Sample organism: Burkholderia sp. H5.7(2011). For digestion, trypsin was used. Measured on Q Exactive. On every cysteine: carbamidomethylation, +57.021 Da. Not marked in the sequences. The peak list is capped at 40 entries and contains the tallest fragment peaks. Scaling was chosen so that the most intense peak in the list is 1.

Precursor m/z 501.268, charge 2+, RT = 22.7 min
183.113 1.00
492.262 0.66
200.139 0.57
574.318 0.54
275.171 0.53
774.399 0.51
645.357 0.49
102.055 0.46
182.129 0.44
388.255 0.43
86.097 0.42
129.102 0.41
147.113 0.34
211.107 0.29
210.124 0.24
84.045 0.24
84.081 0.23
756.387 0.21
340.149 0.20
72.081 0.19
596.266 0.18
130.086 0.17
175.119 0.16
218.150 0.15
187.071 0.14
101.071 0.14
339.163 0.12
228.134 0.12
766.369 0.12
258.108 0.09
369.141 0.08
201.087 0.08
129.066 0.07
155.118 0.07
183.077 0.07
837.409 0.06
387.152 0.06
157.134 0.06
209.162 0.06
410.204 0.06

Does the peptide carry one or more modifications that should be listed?
No reportable modification.

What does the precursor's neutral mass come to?
1000.521 Da, the result of (m/z minus 1.00728) times 2.

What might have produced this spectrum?
QVEAGEIGAK (near certain, 99%)

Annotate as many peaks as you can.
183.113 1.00 [none]
492.262 0.66 [prec-H2O++]
200.139 0.57 [a2+]
574.318 0.54 [y6+]
275.171 0.53 [y3+]
774.399 0.51 [y8+]
645.357 0.49 [y7+]
102.055 0.46 [immonium E]
182.129 0.44 [none]
388.255 0.43 [y4+]
86.097 0.42 [immonium L/I]
129.102 0.41 [y1-H2O+]
147.113 0.34 [y1+]
211.107 0.29 [b2-NH3+]
210.124 0.24 [b2-H2O+]
84.045 0.24 [immonium E-H2O]
84.081 0.23 [immonium K-NH3]
756.387 0.21 [y8-H2O+]
340.149 0.20 [b3-NH3+]
72.081 0.19 [immonium V]
596.266 0.18 [b6-H2O+]
130.086 0.17 [y1-NH3+]
175.119 0.16 [none]
218.150 0.15 [y2+]
187.071 0.14 [int. GE]
101.071 0.14 [a1+]
339.163 0.12 [b3-H2O+]
228.134 0.12 [b2+]
766.369 0.12 [b8-H2O+]
258.108 0.09 [int. EAG]
369.141 0.08 [none]
201.087 0.08 [int. EA]
129.066 0.07 [int. AG]
155.118 0.07 [none]
183.077 0.07 [int. EA-H2O]
837.409 0.06 [b9-H2O+]
387.152 0.06 [int. EAGE]
157.134 0.06 [none]
209.162 0.06 [none]
410.204 0.06 [b4-H2O+]

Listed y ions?
y1, y2, y3, y4, y6, y7 and y8.

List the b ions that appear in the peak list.
b2.